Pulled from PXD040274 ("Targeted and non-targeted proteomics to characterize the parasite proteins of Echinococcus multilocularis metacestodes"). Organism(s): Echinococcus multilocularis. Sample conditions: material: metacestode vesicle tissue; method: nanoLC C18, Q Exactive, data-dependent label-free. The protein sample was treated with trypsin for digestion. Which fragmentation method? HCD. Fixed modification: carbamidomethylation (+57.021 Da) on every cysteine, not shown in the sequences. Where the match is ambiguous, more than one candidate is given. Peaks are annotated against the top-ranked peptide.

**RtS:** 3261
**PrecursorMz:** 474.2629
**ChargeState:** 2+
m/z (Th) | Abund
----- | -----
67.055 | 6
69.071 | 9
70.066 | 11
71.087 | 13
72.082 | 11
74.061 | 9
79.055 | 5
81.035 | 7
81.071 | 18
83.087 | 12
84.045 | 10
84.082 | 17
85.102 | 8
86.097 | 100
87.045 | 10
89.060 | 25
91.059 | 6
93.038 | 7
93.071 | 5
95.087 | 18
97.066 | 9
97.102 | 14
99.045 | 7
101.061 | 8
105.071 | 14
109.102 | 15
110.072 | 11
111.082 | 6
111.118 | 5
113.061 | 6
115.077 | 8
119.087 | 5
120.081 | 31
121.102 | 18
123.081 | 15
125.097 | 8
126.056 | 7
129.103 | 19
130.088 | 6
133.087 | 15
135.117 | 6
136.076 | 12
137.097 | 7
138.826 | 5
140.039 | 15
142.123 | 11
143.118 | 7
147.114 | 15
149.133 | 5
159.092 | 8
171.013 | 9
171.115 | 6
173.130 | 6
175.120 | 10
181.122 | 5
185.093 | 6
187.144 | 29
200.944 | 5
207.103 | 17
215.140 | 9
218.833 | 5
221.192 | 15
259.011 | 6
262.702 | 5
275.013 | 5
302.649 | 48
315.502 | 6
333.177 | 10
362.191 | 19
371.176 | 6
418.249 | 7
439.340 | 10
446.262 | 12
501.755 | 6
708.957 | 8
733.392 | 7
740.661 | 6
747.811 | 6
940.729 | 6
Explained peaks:
| m/z | ion |
|---|---|
| 147.11 | y1 +K |
| 333.18 | y3 +GE |
| 446.26 | y4 +L |
| 733.39 | y6 +TW |
| 215.14 | b2 +LT |
| 129.10 | y1-H2O |
| 130.09 | y1-NH3 |
| 187.14 | a2 |
| 74.06 | immonium T |
| 84.05 | immonium E-H2O |
| 84.08 | immonium K-NH3 |
| 86.10 | immonium L/I |
| 159.09 | immonium W |
Ranked matches:
#1 LTTWLGEK (high, 95%)
Molecular formula: C44H70N10O13
Precursor mass error: -1.2 ppm
Backbone bonds with an ion: 4 of 7